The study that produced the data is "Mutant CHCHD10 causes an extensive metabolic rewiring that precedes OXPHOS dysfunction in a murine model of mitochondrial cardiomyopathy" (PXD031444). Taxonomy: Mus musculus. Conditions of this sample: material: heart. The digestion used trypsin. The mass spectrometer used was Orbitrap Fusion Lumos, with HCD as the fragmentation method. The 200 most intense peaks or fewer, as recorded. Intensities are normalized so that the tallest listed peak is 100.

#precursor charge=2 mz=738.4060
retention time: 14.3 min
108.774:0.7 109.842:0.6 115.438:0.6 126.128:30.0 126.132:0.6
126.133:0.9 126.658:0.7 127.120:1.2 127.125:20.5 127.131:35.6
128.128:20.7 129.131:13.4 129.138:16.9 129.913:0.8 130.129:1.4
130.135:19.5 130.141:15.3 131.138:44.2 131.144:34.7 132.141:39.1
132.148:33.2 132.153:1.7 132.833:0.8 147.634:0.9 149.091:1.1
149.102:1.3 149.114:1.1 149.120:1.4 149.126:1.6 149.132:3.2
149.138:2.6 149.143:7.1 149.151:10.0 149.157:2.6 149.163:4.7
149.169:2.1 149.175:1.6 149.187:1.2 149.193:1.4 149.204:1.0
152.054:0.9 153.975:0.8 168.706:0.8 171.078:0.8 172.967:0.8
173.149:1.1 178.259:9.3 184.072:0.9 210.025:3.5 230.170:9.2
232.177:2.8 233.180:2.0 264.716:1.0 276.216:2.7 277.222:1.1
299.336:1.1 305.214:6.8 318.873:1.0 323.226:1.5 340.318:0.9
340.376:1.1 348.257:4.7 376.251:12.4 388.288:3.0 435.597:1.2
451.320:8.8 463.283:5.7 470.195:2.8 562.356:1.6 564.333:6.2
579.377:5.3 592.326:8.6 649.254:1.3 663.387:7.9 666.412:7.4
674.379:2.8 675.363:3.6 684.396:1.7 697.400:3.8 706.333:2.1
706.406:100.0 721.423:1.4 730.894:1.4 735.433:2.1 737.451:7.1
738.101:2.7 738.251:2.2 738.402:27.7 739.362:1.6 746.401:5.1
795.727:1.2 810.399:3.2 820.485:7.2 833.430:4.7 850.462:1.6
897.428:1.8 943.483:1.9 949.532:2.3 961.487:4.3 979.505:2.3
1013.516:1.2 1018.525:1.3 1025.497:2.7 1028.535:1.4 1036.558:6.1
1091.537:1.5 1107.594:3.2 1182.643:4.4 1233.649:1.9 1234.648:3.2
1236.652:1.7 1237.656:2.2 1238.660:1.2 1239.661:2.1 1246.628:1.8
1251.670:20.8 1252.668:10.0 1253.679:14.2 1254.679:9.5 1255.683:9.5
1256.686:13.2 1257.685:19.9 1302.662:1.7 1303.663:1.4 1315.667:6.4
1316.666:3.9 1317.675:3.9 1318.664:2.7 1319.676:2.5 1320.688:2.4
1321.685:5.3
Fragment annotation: 126.13: reporter; 126.13: reporter; 126.13: reporter; 127.12: reporter; 127.13: reporter; 127.13: reporter; 128.13: reporter; 129.13: reporter; 129.14: reporter; 130.13: reporter; 130.14: reporter; 130.14: reporter; 131.14: reporter; 131.14: reporter; 132.14: reporter; 132.15: reporter; 132.15: reporter; 305.21: cleaved tag; 348.26: a1; 376.25: b1; 451.32: y1; 463.28: b2; 562.36: y2-NH3; 564.33: a3; 579.38: y2; 592.33: b3; 666.41: y3; 675.36: b4-CH4SO; 706.41: precursor-CH4SO++; 738.40: precursor++; 746.40: b5-CH4SO; 810.40: b5; 820.49: y5-CH4SO; 833.43: b6-CH4SO; 897.43: b6; 949.53: y6-CH4SO; 961.49: b7-CH4SO; 1013.52: y6; 1025.50: b7; 1036.56: y7-CH4SO
Candidates, best first:
- (tmtpro)-ASEM(ox)ASQK(tmtpro) (99%)
Modifications: a TMTpro tag on the N-terminus, oxidation on M4 and a TMTpro tag on K8
Error: +1.9 ppm
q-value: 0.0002
Protein: Nebulette (Nebl, B7ZCI2)
Species: Mus musculus
Order not fixed by the main ion series: M4-A5